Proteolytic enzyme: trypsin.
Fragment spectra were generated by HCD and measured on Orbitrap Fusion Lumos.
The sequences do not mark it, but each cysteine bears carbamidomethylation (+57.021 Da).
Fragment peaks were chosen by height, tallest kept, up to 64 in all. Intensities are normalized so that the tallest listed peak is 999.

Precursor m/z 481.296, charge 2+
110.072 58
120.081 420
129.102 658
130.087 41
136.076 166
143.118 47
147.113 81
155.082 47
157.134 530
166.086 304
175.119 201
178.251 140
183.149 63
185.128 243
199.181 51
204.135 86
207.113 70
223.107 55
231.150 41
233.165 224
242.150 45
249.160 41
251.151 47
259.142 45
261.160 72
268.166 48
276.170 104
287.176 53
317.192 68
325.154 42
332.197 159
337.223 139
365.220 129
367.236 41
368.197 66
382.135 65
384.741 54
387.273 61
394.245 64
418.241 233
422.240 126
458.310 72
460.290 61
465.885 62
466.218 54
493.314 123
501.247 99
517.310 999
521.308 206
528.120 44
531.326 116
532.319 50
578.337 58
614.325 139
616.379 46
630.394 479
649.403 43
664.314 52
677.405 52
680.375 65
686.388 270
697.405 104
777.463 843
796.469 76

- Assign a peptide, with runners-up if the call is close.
  #1 AIFLGALTR (0.99)

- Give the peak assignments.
  120.081,immonium F
157.134,a2
175.119,y1
185.128,b2
233.165,int(IF-CO)
242.150,int(LGA)
259.142,y2-NH3
261.160,int(IF)
276.170,y2
332.197,b3
460.290,y4
517.310,y5
630.394,y6
777.463,y7

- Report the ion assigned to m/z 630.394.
  m/z 630.394 is labelled y6, which refers to the last 6 residues (LGALTR), charge 1+.

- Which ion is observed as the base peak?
  m/z 517.310: y5, the last 5 residues (GALTR), charge 1+.

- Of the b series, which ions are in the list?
  b2 and b3.

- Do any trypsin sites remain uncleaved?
  Missed sites: 0.